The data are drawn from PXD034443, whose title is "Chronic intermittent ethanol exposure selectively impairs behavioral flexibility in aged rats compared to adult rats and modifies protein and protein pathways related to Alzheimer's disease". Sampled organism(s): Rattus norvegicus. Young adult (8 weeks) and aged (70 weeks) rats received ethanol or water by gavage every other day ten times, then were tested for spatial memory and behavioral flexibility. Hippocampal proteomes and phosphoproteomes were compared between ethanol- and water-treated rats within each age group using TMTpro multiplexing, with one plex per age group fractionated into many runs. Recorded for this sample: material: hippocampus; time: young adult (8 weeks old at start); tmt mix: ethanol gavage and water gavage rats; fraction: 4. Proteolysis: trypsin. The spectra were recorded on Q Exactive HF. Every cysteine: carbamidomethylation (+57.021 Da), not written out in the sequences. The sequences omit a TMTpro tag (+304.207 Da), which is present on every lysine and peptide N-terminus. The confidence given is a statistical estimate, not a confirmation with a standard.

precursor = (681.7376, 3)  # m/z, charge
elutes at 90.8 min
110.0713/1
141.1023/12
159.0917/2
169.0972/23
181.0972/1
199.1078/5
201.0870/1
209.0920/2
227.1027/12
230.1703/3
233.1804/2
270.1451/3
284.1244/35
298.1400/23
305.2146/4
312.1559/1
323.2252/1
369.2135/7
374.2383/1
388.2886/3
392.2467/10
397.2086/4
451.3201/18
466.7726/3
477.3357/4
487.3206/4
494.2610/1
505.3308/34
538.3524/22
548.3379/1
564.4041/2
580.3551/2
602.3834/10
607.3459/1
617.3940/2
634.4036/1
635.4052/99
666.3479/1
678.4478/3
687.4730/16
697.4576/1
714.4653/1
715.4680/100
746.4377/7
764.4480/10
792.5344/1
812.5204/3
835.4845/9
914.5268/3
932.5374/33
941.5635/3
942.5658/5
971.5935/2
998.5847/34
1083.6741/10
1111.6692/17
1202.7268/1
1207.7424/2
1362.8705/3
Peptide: SLPLPEGLPAEPSK (99%)
PTMs: only the fixed ones | Monoisotopic mass: 2042.1909 Da | Precursor mass error: +0.0 ppm | Share of listed intensity explained: 92% | Bonds covered: 13 of 13 | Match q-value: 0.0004 | Order taken from the database: none
Fragment assignments:
110.0713/1 (none)
141.1023/12 (internal-PA-28)
159.0917/2 (none)
169.0972/23 (internal-PA)
181.0972/1 (none)
199.1078/5 (internal-PE-28)
201.0870/1 (internal-AE)
209.0920/2 (internal-PE-18)
227.1027/12 (internal-PE)
230.1703/3 (none)
233.1804/2 (none)
270.1451/3 (none)
284.1244/35 (internal-PEG)
298.1400/23 (internal-PAE)
305.2146/4 (whole tag)
312.1559/1 (none)
323.2252/1 (none)
369.2135/7 (none)
374.2383/1 (none)
388.2886/3 (none)
392.2467/10 (b(1))
397.2086/4 (internal-LPEG)
451.3201/18 (y(1))
466.7726/3 (y(6)^2+)
477.3357/4 (a(2))
487.3206/4 (b(2)-18)
494.2610/1 (internal-PLPEG)
505.3308/34 (b(2))
538.3524/22 (y(2))
548.3379/1 (none)
564.4041/2 (none)
580.3551/2 (none)
602.3834/10 (b(3))
607.3459/1 (y(9)-18^2+)
617.3940/2 (y(3)-18)
634.4036/1 (none)
635.4052/99 (y(3))
666.3479/1 (none)
678.4478/3 (none)
687.4730/16 (a(4))
697.4576/1 (b(4)-18)
714.4653/1 (none)
715.4680/100 (b(4))
746.4377/7 (y(4)-18)
764.4480/10 (y(4))
792.5344/1 (none)
812.5204/3 (b(5))
835.4845/9 (y(5))
914.5268/3 (y(6)-18)
932.5374/33 (y(6))
941.5635/3 (b(6))
942.5658/5 (none)
971.5935/2 (none)
998.5847/34 (b(7))
1083.6741/10 (a(8))
1111.6692/17 (b(8))
1202.7268/1 (none)
1207.7424/2 (none)
1362.8705/3 (none)